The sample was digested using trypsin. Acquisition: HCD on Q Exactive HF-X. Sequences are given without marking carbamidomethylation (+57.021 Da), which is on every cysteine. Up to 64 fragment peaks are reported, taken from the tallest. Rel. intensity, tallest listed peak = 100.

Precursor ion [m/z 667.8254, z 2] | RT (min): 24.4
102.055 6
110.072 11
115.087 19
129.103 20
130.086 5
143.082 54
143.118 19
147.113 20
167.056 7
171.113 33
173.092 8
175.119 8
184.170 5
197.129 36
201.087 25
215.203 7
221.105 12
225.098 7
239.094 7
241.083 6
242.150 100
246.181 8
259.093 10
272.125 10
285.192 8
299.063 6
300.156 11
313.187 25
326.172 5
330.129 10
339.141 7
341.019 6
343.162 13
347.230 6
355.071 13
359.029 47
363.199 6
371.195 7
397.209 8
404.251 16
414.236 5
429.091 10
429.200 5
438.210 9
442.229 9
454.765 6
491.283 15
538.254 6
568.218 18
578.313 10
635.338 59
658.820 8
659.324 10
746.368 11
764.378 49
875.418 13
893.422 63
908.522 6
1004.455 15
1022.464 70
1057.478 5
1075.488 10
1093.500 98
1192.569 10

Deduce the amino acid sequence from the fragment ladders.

The precursor's neutral mass is 1333.636 Da, given m/z 667.8254 and charge 2+.

Take water plus a proton (19.018) as the start and read the y series from the C-terminus:
y1 147.113: +128.095 = K
y2 246.181: +99.068 = V
y3 347.230: +101.049 = T
y4 404.251: +57.021 = G
y5 491.283: +87.032 = S
y6 578.313: +87.030 = S
y7 635.338: +57.025 = G
y8 764.378: +129.040 = E
y9 893.422: +129.044 = E
y10 1022.464: +129.042 = E
y11 1093.500: +71.036 = A
y12 1192.569: +99.069 = V
Whole peptide (MH+) minus the last y ion: 142.07 = maybe A + A

With a proton (1.007) as the starting point, the b ladder from the N-terminus reads:
b2 143.082: +142.075 = maybe A + A
b3 242.150: +99.068 = V
b4 313.187: +71.037 = A
b5 442.229: +129.042 = E

These steps get as far as [142.075]VAEEEGSSGTVK, leaving the gaps open.

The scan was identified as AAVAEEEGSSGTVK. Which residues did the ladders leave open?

AA weighs 142.074, for the gap of 142.075.
The peptide's calculated mass is 1333.636 Da.

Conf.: very strong, 99%
What each peak is: y_1 +K at 147.113, y_2 +V at 246.181, y_3 +T at 347.230, y_4 +G at 404.251, y_5 +S at 491.283, y_6 +S at 578.313, y_7 +G at 635.338, y_8 +E at 764.378, y_9 +E at 893.422, y_10 +E at 1022.464, y_11 +A at 1093.500, y_12 +V at 1192.569, b_2 +AA at 143.082, b_3 +V at 242.150, b_4 +A at 313.187, b_5 +E at 442.229, y_1-H2O at 129.103, y_1-NH3 at 130.086, y_8-H2O at 746.368, y_9-H2O at 875.418, y_9-H2O^2+ at 438.210, y_10-H2O at 1004.455, y_11-H2O at 1075.488, y_11-H2O^2+ at 538.254, a_2 at 115.087, a_4 at 285.192, a_5 at 414.236, precursor-H2O^2+ at 658.820, AV-CO internal at 143.118, AV internal at 171.113, AE-CO internal at 173.092, AE internal at 201.087, EE-H2O internal at 241.083, EE internal at 259.093, VAE internal at 300.156, AEE internal at 330.129, AVAE internal at 371.195, VAEE internal at 429.200, Imm-E at 102.055, precursor-H2O^2+ iso1 at 659.324